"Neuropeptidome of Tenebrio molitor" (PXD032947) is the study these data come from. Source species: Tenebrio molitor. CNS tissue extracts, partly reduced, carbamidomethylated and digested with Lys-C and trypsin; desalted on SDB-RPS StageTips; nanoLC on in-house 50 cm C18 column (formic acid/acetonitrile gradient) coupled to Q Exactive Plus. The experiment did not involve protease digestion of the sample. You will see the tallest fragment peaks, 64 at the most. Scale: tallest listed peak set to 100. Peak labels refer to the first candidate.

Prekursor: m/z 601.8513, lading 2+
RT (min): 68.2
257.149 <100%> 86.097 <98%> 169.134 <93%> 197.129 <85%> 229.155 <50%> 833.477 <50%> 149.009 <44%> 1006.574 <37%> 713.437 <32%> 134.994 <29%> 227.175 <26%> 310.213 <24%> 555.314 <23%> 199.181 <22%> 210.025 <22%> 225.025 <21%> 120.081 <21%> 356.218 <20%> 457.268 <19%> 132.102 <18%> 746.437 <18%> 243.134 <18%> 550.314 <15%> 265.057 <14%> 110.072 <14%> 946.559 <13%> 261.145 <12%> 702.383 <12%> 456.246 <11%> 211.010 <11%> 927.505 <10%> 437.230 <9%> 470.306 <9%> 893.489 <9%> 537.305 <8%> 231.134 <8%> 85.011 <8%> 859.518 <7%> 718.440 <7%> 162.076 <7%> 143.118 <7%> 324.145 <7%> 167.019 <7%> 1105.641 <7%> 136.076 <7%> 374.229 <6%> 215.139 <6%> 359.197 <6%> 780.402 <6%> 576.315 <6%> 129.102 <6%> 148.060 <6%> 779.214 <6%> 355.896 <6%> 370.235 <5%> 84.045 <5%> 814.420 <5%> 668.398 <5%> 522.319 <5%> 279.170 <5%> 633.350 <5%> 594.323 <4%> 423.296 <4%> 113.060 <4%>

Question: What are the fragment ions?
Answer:
y1 +E	148.060
y2 +I	261.145
y4 +PV	457.268
y5 +H	594.323
y6 +W	780.402
y7 +I	893.489
y8 +I	1006.574
y9 +V	1105.641
b2 +PV	197.129
b3 +I	310.213
b4 +I	423.296
b6 +WH	746.437
y2-H2O	243.134
y5-H2O	576.315
a2	169.134
a6	718.440
internal-IWH	437.230
internal-IIWH	550.314
E-H2O immonium	84.045
L/I immonium	86.097
H immonium	110.072

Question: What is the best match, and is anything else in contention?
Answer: PVIIWHPVIE
Match confidence: 99%